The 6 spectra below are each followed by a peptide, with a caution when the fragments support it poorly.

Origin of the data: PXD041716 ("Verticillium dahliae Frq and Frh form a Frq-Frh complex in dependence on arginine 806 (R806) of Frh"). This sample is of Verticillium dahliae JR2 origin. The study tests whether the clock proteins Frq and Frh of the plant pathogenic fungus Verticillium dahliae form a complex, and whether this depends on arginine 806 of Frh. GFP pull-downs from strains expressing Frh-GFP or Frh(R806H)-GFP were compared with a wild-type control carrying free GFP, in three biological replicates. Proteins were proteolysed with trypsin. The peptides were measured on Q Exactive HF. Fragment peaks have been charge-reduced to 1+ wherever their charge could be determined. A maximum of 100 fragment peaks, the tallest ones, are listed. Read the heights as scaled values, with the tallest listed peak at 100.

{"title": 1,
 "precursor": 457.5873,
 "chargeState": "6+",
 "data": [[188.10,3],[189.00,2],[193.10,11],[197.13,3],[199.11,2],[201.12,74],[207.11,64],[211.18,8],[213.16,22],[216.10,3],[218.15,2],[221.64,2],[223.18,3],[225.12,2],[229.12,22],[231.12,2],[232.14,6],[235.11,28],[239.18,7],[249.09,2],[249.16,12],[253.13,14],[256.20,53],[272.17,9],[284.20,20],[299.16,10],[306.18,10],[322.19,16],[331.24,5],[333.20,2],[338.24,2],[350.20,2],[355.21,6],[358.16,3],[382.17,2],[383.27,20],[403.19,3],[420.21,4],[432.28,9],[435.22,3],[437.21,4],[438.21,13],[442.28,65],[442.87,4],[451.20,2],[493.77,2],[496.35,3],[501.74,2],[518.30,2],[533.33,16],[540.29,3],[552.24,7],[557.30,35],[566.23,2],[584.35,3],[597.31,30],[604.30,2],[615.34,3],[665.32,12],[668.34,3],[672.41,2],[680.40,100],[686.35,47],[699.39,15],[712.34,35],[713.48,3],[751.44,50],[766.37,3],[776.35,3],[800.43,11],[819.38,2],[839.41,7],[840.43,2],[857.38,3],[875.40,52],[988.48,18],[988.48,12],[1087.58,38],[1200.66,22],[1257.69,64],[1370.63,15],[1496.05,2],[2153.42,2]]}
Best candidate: unidentified
Neutral mass: 2739.480 Da

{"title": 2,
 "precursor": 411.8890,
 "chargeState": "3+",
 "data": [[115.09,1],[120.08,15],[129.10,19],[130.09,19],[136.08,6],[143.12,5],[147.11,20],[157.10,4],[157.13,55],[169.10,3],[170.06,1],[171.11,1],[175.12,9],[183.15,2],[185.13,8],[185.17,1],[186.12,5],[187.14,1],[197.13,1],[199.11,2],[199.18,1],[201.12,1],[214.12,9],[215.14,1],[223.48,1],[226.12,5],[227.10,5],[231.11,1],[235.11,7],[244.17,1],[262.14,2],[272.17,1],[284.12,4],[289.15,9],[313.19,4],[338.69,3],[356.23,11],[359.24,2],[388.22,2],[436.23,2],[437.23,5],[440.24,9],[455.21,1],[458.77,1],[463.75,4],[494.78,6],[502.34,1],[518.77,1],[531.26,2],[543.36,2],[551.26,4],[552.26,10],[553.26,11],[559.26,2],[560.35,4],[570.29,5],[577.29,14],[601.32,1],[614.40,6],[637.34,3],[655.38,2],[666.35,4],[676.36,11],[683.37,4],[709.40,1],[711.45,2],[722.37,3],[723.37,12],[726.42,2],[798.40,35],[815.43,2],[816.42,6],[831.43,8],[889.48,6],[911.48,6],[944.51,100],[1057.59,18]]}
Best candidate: not identified
Neutral mass: 1232.645 Da

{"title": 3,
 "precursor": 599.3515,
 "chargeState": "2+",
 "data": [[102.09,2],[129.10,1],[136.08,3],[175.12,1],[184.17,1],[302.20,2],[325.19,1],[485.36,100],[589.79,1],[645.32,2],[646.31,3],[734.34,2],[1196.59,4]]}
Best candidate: no confident match
Neutral mass: 1196.688 Da

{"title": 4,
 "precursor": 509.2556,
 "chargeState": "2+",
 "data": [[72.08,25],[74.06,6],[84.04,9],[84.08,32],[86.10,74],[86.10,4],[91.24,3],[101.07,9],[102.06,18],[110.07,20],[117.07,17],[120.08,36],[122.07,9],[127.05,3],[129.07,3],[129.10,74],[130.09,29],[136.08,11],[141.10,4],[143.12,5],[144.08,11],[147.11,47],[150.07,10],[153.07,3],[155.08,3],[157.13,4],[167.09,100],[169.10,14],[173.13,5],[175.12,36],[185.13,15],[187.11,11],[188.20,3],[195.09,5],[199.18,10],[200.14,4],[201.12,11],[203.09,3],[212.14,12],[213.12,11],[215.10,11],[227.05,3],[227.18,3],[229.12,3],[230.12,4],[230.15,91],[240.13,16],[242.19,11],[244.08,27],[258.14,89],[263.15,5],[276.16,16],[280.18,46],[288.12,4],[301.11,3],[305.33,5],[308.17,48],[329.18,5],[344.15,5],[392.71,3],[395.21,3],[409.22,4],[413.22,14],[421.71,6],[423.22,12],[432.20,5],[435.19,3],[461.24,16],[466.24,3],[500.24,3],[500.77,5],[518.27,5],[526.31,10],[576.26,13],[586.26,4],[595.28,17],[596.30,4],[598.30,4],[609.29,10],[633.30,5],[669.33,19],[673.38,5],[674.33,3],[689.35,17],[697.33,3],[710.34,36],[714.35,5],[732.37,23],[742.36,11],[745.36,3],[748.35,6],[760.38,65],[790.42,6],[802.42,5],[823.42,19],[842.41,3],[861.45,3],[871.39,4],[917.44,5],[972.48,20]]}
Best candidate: no peptide assigned
Neutral mass: 1016.497 Da

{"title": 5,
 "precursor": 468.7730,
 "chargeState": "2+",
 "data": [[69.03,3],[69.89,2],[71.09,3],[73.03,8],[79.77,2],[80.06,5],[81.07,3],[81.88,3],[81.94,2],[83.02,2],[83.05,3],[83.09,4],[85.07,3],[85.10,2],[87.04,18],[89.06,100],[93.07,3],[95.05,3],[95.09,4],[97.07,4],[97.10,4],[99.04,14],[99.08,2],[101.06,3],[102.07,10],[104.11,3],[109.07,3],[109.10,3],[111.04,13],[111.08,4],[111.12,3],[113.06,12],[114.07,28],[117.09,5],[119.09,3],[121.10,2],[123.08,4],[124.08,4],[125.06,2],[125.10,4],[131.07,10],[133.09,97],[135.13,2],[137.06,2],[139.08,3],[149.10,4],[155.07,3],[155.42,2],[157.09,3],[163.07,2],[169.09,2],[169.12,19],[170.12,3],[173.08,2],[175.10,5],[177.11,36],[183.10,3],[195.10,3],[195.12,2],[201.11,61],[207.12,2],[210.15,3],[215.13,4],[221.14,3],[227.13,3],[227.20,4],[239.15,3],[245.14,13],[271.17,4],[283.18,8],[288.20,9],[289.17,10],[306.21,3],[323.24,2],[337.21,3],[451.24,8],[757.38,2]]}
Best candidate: no peptide assigned
Neutral mass: 935.531 Da

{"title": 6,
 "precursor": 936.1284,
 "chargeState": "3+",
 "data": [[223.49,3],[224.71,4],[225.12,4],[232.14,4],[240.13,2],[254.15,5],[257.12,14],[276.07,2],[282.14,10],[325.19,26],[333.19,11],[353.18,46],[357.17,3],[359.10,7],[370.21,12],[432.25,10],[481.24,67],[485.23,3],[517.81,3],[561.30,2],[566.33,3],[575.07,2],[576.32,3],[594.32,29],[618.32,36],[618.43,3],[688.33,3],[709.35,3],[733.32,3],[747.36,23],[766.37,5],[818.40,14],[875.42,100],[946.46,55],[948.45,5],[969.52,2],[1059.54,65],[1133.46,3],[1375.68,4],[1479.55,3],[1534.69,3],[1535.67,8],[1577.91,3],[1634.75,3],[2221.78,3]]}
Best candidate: DWIFDSSLSQTNPPRFPLSGLSEGR
Probability: 0.30
Alternative assignments: none in contention
Neutral mass: 2805.363 Da
Identified fragments:
232.14,y2
353.18,y7^2
561.30,y5
618.32,y6
688.33,y7-NH3
946.46,b16^2
969.52,y18-H2O^2